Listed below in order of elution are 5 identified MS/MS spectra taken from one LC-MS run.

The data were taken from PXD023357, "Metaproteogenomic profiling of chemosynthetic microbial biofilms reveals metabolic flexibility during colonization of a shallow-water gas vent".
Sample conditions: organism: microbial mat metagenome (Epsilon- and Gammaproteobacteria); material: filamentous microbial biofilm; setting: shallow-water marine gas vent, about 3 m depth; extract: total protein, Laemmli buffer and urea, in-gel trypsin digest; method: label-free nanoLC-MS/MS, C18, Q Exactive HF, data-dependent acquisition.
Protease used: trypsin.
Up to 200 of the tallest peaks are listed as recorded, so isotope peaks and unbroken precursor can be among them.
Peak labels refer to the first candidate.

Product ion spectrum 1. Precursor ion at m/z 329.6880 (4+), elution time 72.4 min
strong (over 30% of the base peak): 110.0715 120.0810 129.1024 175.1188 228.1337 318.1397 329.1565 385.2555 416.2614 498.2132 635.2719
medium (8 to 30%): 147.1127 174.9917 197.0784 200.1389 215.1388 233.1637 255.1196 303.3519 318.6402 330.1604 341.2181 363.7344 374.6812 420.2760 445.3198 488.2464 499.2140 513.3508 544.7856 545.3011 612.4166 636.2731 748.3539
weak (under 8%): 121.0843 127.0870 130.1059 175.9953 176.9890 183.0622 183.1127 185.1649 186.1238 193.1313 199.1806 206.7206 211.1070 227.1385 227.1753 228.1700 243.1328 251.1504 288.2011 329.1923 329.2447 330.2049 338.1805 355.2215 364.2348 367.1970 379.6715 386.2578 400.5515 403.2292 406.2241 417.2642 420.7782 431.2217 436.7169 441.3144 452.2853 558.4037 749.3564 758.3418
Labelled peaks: 498.2132 y3, 635.2719 y4, 318.1397 y4++, 175.1188 y1, 110.0715 imm H, 748.3539 y5, 544.7856 y8++, 318.6402 y4++ isotope, 374.6812 y5++, 499.2140 y3 isotope, 636.2731 y4 isotope, 341.2181 internal LNL, 488.2464 y7++, 406.2241 y9+++, 749.3564 y5 isotope, 364.2348 internal LIH, 228.1700 b2, 431.2217 y6++, 338.1805 y2
Best hit: VKLNLIHC[Carbamidomethyl]YR 99%
Elemental formula: C59H98N18O14S
Share of listed intensity explained: 34%
Order not shown by the fragments: none

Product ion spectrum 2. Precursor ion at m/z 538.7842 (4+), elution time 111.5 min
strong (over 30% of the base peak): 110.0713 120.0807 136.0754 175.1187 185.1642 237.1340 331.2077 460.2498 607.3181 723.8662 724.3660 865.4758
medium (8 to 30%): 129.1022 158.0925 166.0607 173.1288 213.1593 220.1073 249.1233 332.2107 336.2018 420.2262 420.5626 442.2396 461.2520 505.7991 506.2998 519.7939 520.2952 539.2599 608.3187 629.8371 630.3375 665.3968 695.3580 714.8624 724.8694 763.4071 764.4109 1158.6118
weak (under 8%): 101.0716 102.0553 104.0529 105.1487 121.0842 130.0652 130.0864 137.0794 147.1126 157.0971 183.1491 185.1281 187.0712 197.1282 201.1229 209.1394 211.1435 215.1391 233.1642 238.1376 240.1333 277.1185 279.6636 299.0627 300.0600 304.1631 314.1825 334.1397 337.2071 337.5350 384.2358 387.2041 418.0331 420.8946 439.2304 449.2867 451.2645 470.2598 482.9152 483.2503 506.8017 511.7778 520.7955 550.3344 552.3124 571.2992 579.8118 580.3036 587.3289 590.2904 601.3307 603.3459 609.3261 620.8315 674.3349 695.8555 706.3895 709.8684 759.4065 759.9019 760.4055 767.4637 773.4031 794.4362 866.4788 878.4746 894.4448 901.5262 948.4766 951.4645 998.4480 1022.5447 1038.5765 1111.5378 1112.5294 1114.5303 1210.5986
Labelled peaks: 607.3181 y5, 331.2077 y3, 120.0807 imm F, 460.2498 y4, 237.1340 b2, 723.8662 b13++, 110.0713 imm H, 185.1642 internal VL-CO, 175.1187 y1, 724.3660 b13++ isotope, 136.0754 imm Y, 629.8371 b11++, 336.2018 b3, 763.4071 y7, 630.3375 b11++ isotope, 129.1022 internal GV-CO, 519.7939 b9++, 420.2262 b11+++, 608.3187 y5 isotope, 520.2952 b9++ isotope, 461.2520 y4 isotope, 213.1593 internal VL, 249.1233 internal FE-CO, 724.8694 b13++ 2nd isotope, 764.4109 y7 isotope, 158.0925 y1-NH3, 714.8624 b13-H2O++, 420.5626 b11+++ isotope, 695.3580 b12++, 332.2107 y3 isotope, 442.2396 y4-H2O, 121.0842 imm F isotope, 277.1185 internal FE, 706.3895 y6, 1114.5303 y10, 304.1631 y5++, 773.4031 b14++, 209.1394 a2, 894.4448 y8, 601.3307 b10++, 215.1391 internal LT, 449.2867 b4, 420.8946 b11+++ 2nd isotope, 620.8315 b11-H2O++, 695.8555 b12++ isotope, 483.2503 b13+++ isotope, 520.7955 b9++ 2nd isotope, 102.0553 imm E, 590.2904 y5-NH3, 550.3344 b5, 197.1282 internal LT-H2O, 337.2071 b3 isotope, 238.1376 b2 isotope, 334.1397 internal FEG, 951.4645 y9, 609.3261 y5 2nd isotope, 104.0529 imm M, 451.2645 b8++, 314.1825 y3-NH3, 901.5262 b8, 1038.5765 b9, 482.9152 b13+++, 187.0712 internal EG, 157.0971 internal GV, 137.0794 imm Y isotope
Best hit: VHVLTHTLHYGMGVFEGVR 99%
Elemental formula: C98H150N28O25S
Share of listed intensity explained: 76%
Order not shown by the fragments: V1-H2, H6-L8, G17-V18

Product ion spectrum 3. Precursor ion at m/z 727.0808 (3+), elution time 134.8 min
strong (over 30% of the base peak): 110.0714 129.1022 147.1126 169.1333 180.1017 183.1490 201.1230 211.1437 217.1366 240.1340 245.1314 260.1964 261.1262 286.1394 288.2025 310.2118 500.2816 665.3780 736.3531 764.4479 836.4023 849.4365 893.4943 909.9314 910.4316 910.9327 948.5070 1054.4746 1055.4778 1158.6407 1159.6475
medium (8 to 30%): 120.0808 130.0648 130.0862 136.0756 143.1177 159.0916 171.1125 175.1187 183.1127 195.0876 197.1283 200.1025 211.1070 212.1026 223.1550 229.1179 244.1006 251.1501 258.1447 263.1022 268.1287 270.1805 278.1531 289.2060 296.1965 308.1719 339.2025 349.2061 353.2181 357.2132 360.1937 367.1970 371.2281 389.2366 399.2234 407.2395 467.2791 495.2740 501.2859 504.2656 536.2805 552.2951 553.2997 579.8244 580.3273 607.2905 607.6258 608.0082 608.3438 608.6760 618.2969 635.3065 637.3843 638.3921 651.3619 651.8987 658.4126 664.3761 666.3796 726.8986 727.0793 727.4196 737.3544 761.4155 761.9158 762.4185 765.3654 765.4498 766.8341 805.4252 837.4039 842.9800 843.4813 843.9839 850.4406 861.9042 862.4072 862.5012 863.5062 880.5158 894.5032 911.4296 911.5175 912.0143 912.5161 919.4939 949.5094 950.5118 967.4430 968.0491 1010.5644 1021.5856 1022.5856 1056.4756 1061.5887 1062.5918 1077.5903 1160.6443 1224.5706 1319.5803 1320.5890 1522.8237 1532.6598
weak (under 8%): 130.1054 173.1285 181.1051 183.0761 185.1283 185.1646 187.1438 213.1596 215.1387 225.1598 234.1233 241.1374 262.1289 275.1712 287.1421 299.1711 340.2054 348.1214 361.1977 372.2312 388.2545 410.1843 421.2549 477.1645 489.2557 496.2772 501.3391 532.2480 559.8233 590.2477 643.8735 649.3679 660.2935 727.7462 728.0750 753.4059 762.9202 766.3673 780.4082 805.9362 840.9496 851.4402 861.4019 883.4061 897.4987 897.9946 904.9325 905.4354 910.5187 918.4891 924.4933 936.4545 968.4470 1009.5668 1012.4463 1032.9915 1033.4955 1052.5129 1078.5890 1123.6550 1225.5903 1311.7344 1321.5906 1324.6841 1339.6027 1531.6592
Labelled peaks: 129.1022 y1-H2O, 849.4365 y7, 1158.6407 y10, 948.5070 y8, 736.3531 y6, 1159.6475 y10 isotope, 147.1126 y1, 245.1314 b2, 665.3780 b6, 110.0714 imm H, 764.4479 b7, 217.1366 a2, 893.4943 b8, 260.1964 y2, 310.2118 internal PIV, 850.4406 y7 isotope, 371.2281 y3-H2O, 842.9800 y15++, 949.5094 y8 isotope, 579.8244 y10++, 552.2951 b5, 339.2025 internal VEK-H2O, 495.2740 b4, 1061.5887 y9, 130.0862 y1-NH3, 608.0082 y16+++, 843.4813 y15++ isotope, 727.4196 p+++ isotope, 912.0143 y16++ isotope, 1021.5856 b9, 608.3438 y16+++ isotope, 635.3065 y5, 911.5175 y16++, 765.4498 b7 isotope, 912.5161 y16++ 2nd isotope, 270.1805 internal GLV, 737.3544 y6 isotope, 308.1719 internal IHG, 1160.6443 y10 2nd isotope, 467.2791 a4, 580.3273 y10++ isotope, 1062.5918 y9 isotope, 666.3796 b6 isotope, 727.0793 p+++, 637.3843 a6, 894.5032 b8 isotope, 407.2395 internal HGLV, 608.6760 y16+++ 2nd isotope, 504.2656 y4, 357.2132 internal VEK, 389.2366 y3, 950.5118 y8 2nd isotope, 553.2997 b5 isotope, 968.0491 y17++, 638.3921 a6 isotope, 1022.5856 b9 isotope, 399.2234 internal GLVE, 843.9839 y15++ 2nd isotope, 496.2772 b4 isotope, 643.8735 y11++, 559.8233 b10++, 477.1645 internal TMDE, 851.4402 y7 2nd isotope, 340.2054 internal VEK-H2O isotope, 421.2549 internal IHGL, 372.2312 y3-H2O isotope, 130.1054 y1-H2O isotope, 348.1214 internal TMD
Best hit: LMIHGLVEKPIVLTMDELK 99%
Elemental formula: C99H171N23O27S2
Share of listed intensity explained: 43%
Order not shown by the fragments: L1-M2

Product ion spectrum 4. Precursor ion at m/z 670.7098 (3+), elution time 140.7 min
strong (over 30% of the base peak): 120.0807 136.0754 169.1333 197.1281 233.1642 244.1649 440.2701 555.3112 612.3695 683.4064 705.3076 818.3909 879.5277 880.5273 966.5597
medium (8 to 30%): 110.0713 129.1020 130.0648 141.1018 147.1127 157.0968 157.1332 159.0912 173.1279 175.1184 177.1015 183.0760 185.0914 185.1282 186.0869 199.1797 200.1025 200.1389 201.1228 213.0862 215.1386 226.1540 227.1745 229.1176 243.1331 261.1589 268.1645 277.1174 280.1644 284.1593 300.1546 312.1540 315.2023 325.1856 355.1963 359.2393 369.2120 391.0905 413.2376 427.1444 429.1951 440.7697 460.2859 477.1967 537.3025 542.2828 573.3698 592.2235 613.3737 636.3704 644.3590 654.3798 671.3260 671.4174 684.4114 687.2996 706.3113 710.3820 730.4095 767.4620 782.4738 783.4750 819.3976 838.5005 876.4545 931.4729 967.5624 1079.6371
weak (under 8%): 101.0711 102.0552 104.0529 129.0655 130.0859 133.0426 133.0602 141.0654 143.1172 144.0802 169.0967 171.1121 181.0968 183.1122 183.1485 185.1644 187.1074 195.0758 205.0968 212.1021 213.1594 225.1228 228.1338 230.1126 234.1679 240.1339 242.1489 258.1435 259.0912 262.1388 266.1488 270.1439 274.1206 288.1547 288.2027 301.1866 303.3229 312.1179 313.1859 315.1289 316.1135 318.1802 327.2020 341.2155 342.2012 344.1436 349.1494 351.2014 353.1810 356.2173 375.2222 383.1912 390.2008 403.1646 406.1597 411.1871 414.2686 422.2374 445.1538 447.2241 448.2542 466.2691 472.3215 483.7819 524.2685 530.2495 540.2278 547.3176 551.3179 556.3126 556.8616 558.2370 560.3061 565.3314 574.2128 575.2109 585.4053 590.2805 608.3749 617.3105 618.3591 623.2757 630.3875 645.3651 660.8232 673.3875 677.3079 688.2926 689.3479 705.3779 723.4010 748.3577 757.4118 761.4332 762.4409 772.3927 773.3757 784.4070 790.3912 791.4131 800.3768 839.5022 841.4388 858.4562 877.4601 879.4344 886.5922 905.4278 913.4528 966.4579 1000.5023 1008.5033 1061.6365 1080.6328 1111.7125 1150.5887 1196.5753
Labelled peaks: 879.5277 y9, 612.3695 y6, 683.4064 y7, 120.0807 imm F, 233.1642 a2, 818.3909 b7, 244.1649 y2, 966.5597 y10, 169.1333 internal PV-CO, 705.3076 b6, 440.2701 y9++, 880.5273 y9 isotope, 197.1281 internal PV, 613.3737 y6 isotope, 261.1589 b2, 201.1228 internal LS, 782.4738 y8, 369.2120 internal VAPT, 1079.6371 y11, 819.3976 b7 isotope, 129.1020 y1-H2O, 684.4114 y7 isotope, 931.4729 b8, 147.1127 y1, 268.1645 internal PVA, 315.2023 y3, 440.7697 y9++ isotope, 967.5624 y10 isotope, 300.1546 internal ADL, 173.1279 internal LS-CO, 706.3113 b6 isotope, 284.1593 internal SPV, 277.1174 internal FE, 229.1176 internal DL, 185.0914 internal SP, 227.1745 internal LI, 226.1540 y2-H2O, 413.2376 internal ADLI, 355.1963 internal SPVA, 477.1967 internal FEEA, 687.2996 b6-H2O, 783.4750 y8 isotope, 199.1797 internal LI-CO, 141.1018 internal AP-CO, 157.0968 internal SP-CO, 429.1951 internal EADL, 790.3912 a7, 390.2008 b3, 316.1135 internal EAD, 1080.6328 y11 isotope, 565.3314 internal PVAPTV, 800.3768 b7-H2O, 342.2012 internal DLI, 270.1439 internal APT, 445.1538 internal EEAD, 406.1597 internal FEE, 1061.6365 y11-H2O, 183.1122 internal LS-H2O, 130.0859 y1-NH3, 483.7819 y10++, 171.1121 internal VA, 169.0967 internal AP, 414.2686 y4, 259.0912 internal EE, 266.1488 internal SPV-H2O, 590.2805 b5, 102.0552 imm E, 234.1679 a2 isotope, 143.1172 internal VA-CO, 677.3079 a6
Best hit: IFEEADLILSPVAPTVAPK 99%
Elemental formula: C94H152N20O28
Share of listed intensity explained: 60%
Order not shown by the fragments: I1-F2, E4-A5, P14-T15

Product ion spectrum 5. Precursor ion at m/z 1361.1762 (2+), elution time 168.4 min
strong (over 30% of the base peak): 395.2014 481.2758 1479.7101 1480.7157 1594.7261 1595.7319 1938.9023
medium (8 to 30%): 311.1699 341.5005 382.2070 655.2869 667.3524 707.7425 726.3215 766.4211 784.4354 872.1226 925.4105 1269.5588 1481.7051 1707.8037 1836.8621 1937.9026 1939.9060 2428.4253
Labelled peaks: 1479.7101 y13, 1480.7157 y13 isotope, 1594.7261 y14, 1595.7319 y14 isotope, 481.2758 b6-H2O, 395.2014 y3, 1269.5588 y11, 925.4105 y8, 766.4211 b8-H2O, 1707.8037 y15, 726.3215 y6, 655.2869 y5, 1836.8621 y16, 667.3524 b7-H2O, 1937.9026 y17, 382.2070 b5-H2O, 784.4354 b8
Best hit: GLGATVWVTEIDPIC[Carbamidomethyl]ALQAAMEGYR 90%
Elemental formula: C120H189N31O37S2
Share of listed intensity explained: 80%
Order not shown by the fragments: G1-V8, P13-I14, C15-L17, Q18-A19, M21-E22, G23-R25